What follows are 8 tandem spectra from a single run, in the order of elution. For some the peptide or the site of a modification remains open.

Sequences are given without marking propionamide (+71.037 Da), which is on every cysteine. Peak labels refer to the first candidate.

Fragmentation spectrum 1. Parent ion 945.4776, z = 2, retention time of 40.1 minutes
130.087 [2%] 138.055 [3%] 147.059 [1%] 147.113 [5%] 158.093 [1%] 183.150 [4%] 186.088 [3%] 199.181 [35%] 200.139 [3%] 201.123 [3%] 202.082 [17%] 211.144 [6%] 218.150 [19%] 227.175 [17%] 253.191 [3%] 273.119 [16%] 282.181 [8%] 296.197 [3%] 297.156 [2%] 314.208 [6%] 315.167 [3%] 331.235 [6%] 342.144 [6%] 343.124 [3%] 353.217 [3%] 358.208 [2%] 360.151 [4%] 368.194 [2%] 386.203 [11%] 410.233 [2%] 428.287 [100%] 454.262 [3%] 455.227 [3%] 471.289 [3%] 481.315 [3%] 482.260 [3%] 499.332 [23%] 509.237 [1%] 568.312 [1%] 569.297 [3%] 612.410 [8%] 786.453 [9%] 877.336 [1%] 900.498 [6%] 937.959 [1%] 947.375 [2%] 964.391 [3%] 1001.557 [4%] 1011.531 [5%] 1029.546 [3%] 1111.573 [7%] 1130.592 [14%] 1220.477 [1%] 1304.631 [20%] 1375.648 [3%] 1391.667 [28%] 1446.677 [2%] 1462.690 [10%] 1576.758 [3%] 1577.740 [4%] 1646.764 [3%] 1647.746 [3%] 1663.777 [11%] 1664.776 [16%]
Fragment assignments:
147.113  y1
218.150  y2
331.235  y3
428.287  y4
612.410  y6
786.453  y7
900.498  y8
1029.546  y9
1130.592  y10
1304.631  y11
1391.667  y12
1576.758  y14
1663.777  y15
227.175  b2
314.208  b3
130.087  y1-NH3
200.139  y2-H2O
201.123  y2-NH3
1011.531  y9-H2O
1646.764  y15-NH3
296.197  b3-H2O
482.260  b5-NH3
568.312  b6-H2O
569.297  b6-NH3
199.181  a2
158.093  int(NA-CO)
183.150  int(PL-CO)
186.088  int(NA)
202.082  int(SN)
211.144  int(PL)
273.119  int(SNA)
282.181  int(LAP)
297.156  int(ISN-H2O)
315.167  int(ISN)
353.217  int(APLA)
360.151  int(SNAS)
386.203  int(ISNA)
1664.776  y15+i
Best candidate: IISNASCTT[+27.9949]NCLAPLAK
Confidence: 65%
Also possible: IISNASCT[+27.9949]TNCLAPLAK 20%
The doubt is over which residue is modified.
From protein: Glyceraldehyde-3-phosphate dehydrogenase (GAPDH, P04406)
Protein's organism: Homo sapiens

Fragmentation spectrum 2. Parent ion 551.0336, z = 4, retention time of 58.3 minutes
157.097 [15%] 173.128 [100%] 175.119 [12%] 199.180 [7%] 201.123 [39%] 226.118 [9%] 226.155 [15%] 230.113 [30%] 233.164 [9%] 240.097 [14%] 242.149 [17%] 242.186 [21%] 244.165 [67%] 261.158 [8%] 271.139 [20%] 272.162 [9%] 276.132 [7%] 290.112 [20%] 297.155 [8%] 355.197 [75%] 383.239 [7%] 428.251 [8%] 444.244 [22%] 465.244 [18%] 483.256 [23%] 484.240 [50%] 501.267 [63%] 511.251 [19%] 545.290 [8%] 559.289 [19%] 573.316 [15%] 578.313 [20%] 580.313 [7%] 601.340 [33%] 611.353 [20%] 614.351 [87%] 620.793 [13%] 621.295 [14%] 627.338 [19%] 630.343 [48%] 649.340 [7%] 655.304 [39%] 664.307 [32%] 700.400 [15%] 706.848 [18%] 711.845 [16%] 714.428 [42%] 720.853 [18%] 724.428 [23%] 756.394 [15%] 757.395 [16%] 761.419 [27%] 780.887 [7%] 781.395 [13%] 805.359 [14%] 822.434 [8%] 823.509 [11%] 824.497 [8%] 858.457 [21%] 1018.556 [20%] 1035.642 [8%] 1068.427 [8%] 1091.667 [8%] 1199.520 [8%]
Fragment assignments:
244.165  y2
501.267  y4
614.351  y5
761.419  y6
1018.556  y9
578.313  y10²⁺
756.394  y13²⁺
242.186  b2
428.251  b4
559.289  b5
805.359  b7
620.793  b11²⁺
664.307  b12²⁺
720.853  b13²⁺
226.155  y2-H2O
355.197  y3-H2O
483.256  y4-H2O
484.240  y4-NH3
271.139  b5-H2O²⁺
655.304  b12-H2O²⁺
711.845  b13-H2O²⁺
173.128  int(SL-CO)
201.123  int(SL)
233.164  int(LF-CO)
242.149  int(LQ)
261.158  int(LF)
621.295  b11²⁺+i
Best candidate: LKGEMMDLQHGSLFLQT[+27.9949]PK
Confidence: 90%
Also possible: none in contention
Modifications: formylation on T17
Precursor mass error: +1.5 ppm
From protein: L-lactate dehydrogenase B chain (LDHB, P07195)
Protein's organism: Homo sapiens

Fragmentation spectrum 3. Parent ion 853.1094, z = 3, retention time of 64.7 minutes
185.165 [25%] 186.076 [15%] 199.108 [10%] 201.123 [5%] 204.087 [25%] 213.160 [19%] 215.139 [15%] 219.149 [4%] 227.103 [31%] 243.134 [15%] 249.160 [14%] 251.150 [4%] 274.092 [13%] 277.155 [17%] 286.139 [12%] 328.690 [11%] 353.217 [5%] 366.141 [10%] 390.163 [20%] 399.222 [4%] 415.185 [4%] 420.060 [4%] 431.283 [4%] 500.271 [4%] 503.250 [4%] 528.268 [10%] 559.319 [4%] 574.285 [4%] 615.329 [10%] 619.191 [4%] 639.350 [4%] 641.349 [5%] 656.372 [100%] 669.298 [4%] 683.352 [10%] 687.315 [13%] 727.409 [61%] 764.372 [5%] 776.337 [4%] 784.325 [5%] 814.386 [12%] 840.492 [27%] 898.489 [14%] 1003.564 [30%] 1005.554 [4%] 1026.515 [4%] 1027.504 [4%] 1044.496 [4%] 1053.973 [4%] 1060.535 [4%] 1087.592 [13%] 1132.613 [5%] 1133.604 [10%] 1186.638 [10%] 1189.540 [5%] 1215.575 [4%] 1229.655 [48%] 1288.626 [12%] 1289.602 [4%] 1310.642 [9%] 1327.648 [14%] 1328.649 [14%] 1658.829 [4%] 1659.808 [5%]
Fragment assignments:
559.319  y5
656.372  y6
328.690  y6²⁺
727.409  y7
840.492  y8
1003.564  y9
1132.613  y10
1229.655  y11
615.329  y11²⁺
1658.829  y15
243.134  b2
415.185  b4
528.268  b5
641.349  b6
898.489  b8
1327.648  b12
639.350  y6-NH3
1310.642  b12-NH3
215.139  a2
500.271  a5
199.108  int(TP)
227.103  int(EP)
249.160  int(YL-CO)
277.155  int(YL)
286.139  int(N[+0.9840]GL)
390.163  int(PEY)
399.222  int(N[+0.9840]GLI)
503.250  int(PEYL)
574.285  int(PEYLA)
1328.649  b12+i
Best candidate: LEN[+0.9840]GLIKEPCGTPEYLAPEVVGR picked at isotope +1
Confidence: 90%
Also possible: none in contention
Modifications: deamidation on N3
From protein: CaM kinase-like vesicle-associated protein (CAMKV, Q8NCB2)
Protein's organism: Homo sapiens

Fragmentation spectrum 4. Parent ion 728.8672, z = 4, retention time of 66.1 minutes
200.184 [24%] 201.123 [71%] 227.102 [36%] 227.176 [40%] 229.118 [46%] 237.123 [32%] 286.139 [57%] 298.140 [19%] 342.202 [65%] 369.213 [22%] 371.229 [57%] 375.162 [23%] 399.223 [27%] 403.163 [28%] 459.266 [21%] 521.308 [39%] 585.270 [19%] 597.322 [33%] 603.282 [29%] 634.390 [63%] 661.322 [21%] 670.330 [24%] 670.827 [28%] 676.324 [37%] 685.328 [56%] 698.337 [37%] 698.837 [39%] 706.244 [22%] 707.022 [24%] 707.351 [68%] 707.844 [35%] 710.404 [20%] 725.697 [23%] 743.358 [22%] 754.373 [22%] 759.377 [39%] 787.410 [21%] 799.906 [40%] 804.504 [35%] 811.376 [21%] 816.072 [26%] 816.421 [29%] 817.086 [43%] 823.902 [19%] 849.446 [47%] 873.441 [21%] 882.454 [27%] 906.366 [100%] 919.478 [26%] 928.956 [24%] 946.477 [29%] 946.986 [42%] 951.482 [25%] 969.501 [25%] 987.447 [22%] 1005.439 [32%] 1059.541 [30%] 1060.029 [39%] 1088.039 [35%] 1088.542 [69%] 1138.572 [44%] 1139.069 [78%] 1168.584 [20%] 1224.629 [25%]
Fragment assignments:
521.308  y4
634.390  y5
804.504  y7
371.229  b3
597.322  b5
710.404  b6
882.454  b8
969.501  b9
1168.584  b11
951.482  b9-H2O
Best candidate: KIEPELDGSAQVTSHDAS[+27.9949]TNGLINFIK
Confidence: 15%
Also possible: KIEPELDGSAQVTS[+27.9949]HDASTNGLINFIK 10%; KIEPELDGSAQVTSHDAST[+27.9949]NGLINFIK 5%; KIEPELDGSAQVT[+27.9949]SHDASTNGLINFIK 5%
The doubt is over which residue is modified.

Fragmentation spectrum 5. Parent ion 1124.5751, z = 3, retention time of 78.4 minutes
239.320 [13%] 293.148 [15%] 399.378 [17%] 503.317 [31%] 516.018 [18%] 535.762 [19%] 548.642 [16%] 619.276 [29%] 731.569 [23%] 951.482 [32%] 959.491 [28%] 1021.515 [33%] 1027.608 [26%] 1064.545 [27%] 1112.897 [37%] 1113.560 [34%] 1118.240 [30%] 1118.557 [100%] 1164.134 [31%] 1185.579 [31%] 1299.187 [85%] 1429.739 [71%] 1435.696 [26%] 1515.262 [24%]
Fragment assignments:
503.317  y5
951.482  y9
1064.545  y10
1021.515  y19²⁺
959.491  b19-H2O²⁺
1118.240  parent-H2O³⁺
1118.557  parent-NH3³⁺
Best candidate: QTIGNSCGTIGLIHAVANNQDKLGFEDGSVLK picked at isotope +1
Confidence: 30%
Also possible: QTIGNSCGTIGLIHAVAN[+0.9840]NQDKLGFEDGSVLK 5%; QTIGNSCGTIGLIHAVANN[+0.9840]QDKLGFEDGSVLK 5%; QTIGN[+0.9840]SCGTIGLIHAVANNQDKLGFEDGSVLK 5%

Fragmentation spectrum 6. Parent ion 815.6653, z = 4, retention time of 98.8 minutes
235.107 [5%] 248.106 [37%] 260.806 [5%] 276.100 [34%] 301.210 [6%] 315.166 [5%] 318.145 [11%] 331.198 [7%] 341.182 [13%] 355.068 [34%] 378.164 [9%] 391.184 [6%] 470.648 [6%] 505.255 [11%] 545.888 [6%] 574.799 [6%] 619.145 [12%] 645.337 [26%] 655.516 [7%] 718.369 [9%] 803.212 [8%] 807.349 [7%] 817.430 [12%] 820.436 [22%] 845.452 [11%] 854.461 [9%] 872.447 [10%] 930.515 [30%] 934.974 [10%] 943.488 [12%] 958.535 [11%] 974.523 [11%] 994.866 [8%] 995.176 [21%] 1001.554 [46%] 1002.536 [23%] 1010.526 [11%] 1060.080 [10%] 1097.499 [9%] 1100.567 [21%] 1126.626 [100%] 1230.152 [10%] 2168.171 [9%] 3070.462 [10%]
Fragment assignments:
645.337  y5
845.452  y7
958.535  y8
1126.626  y10
974.523  y17²⁺
276.100  b2
248.106  a2
341.182  int(PDK)
378.164  int(FET)
Best candidate: TCFETFPDKVAIQLNDTHPALSIPELMR picked at isotope +2
Confidence: 35%
Also possible: TCFETFPDKVAIQLN[+0.9840]DTHPALSIPELMR picked at isotope +1 15%; TCFETFPDKVAIQ[+0.9840]LNDTHPALSIPELMR picked at isotope +1 5%
The 1 Da shift has two readings: isotope or deamidation.

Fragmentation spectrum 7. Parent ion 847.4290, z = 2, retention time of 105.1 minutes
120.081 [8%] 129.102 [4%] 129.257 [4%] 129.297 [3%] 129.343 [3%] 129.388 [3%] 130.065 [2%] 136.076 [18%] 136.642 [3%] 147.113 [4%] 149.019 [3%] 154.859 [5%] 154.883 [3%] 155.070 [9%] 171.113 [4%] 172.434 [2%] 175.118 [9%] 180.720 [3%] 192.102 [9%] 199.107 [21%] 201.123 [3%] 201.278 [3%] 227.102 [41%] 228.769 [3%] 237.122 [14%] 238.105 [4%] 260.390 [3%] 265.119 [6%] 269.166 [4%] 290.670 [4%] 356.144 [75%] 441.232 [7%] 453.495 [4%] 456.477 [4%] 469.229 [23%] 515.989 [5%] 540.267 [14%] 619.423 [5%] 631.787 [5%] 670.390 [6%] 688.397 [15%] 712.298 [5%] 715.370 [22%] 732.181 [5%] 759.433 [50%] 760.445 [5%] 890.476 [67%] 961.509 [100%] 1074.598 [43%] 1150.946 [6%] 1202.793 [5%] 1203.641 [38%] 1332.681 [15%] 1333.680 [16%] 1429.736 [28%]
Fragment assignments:
175.118  y1
688.397  y6
759.433  y7
890.476  y8
961.509  y9
1074.598  y10
1203.641  y11
1332.681  y12
1429.736  y13
715.370  y13²⁺
265.119  b2
670.390  y6-H2O
237.122  a2
171.113  int(TP-CO)
199.107  int(TP)
201.123  int(VT)
227.102  int(PE)
356.144  int(PEE)
469.229  int(PEEI)
540.267  int(PEEIA)
136.076  immonium Y
1333.680  y12+i
Best candidate: YTPEEIAMAT[+27.9949]VTALR
Confidence: 50%
Also possible: YTPEEIAMATVT[+27.9949]ALR 40%
The doubt is over which residue is modified.
From protein: Fructose-bisphosphate aldolase C (ALDOC, P09972)
Protein's organism: Homo sapiens

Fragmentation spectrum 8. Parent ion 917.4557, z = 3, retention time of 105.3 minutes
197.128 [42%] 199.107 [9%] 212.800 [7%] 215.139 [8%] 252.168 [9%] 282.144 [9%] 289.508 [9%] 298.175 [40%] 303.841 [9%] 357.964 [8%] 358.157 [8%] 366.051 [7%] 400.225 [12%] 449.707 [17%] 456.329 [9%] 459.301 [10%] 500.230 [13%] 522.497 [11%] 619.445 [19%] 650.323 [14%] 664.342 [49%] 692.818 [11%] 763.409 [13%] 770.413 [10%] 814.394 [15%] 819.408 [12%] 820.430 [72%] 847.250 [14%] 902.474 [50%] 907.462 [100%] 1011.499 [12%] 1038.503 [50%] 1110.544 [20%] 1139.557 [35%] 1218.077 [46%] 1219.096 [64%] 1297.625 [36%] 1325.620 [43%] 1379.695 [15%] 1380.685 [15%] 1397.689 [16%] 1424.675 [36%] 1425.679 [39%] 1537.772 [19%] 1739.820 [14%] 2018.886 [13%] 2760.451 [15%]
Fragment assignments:
664.342  y5
763.409  y6
820.430  y7
907.462  y8
1038.503  y9
1139.557  y10
1325.620  y12
1424.675  y13
1537.772  y14
1218.077  y22²⁺
215.139  b2
1110.544  y20-NH3²⁺
197.128  b2-H2O
298.175  b3-H2O
199.107  int(TP)
1425.679  y13+i
Best candidate: LTTPTYGDLNHLVS[+27.9949]ATMSGVTTCLR
Confidence: 35%
Also possible: none in contention

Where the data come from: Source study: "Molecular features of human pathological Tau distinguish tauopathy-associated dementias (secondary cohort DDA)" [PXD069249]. Organism(s): Homo sapiens. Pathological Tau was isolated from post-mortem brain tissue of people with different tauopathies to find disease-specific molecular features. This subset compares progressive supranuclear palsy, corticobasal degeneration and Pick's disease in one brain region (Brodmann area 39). Brain homogenised, sarkosyl-insoluble fraction isolated, FASP digestion with trypsin, C18 desalting; nanoLC (120 min gradient, C18) on Q Exactive, label-free DDA with HCD. Conditions of this sample: material: brain tissue, Brodmann area 39; extract: sarkosyl-insoluble fraction; clinical group: progressive supranuclear palsy. Proteins were digested with trypsin. The measurements used Q Exactive HF as the mass spectrometer and HCD for fragmentation.